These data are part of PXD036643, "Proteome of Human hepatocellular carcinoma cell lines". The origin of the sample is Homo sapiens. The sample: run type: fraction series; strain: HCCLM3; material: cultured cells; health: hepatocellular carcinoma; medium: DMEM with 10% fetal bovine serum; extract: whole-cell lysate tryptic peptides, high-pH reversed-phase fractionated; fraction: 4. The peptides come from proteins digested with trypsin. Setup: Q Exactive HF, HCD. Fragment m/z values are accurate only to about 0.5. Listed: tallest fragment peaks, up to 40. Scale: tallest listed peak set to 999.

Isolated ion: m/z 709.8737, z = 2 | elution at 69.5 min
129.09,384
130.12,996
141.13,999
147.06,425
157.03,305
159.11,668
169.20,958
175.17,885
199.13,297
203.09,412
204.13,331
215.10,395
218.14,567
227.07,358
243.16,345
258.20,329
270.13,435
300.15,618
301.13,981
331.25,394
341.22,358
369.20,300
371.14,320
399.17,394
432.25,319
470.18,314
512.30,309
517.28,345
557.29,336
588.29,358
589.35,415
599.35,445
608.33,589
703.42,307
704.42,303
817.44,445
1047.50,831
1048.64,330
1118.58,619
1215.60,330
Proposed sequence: MAPPSAPLPAQGPGK - high
Modified residues: none; Elemental formula: C63H103N17O18S; Mass error: -4.2 ppm; Matched intensity: 29%; Bond coverage: 7 of 14; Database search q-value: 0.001; Species: Homo sapiens; Stretches of unproven order: M1-A2, S5-P9, A10-G12
Assignments:
129.09  y1-H2O
147.06  y1
175.17  a2
199.13  b4++
203.09  b2
300.15  b3
301.13  y3
369.20  a4
557.29  y6
1118.58  b12
1215.60  b13